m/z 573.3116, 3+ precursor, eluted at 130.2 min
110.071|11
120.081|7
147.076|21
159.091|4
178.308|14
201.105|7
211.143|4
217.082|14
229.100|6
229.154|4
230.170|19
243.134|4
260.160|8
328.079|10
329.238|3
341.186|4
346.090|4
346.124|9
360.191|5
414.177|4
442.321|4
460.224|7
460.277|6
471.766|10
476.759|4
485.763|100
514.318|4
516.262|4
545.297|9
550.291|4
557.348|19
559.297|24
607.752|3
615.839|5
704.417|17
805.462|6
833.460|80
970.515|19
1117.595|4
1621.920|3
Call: [+229.1629]-VLDFEHFLPMLQ, probability 99%
Formula: C79[13C]4H125N16[15N]O20S
Precursor mass error: +1.0 ppm
Intensity explained: 77%
Organism: Mus musculus
Neutral mass: 1716.913 Da
Specificity: one end was not made by the enzyme
Residues the ladder does not order: P9-M10
Interpreted peaks:
147.076	y1
260.160	y2
329.238	b1
442.321	b2
557.348	b3
704.417	b4
833.460	b5
970.515	b6
485.763	b6 2+
1117.595	b7
559.297	b7 2+
615.839	b8 2+
243.134	y2-NH3
476.759	b6-H2O 2+
550.291	b7-H2O 2+
805.462	a5
201.105	internal PM-CO
211.143	internal LP
229.100	internal PM
414.177	internal FEH
110.071	imm(H)
120.081	imm(F)
230.170	cleaved tag

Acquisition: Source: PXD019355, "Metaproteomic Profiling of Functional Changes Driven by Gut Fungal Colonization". Sample: Mus musculus. Gnotobiotic mice were colonized with a bacterial consortium, a fungal consortium, both, or kept germ-free to study how gut fungi change the host proteome. Jejunal tissue was analysed with TMT 6-plex labelling, with several samples mixed in each run. Experimental condition: material: jejunal tissue. Cleaved with trypsin. Instrument: Orbitrap Fusion Lumos; fragmentation: HCD.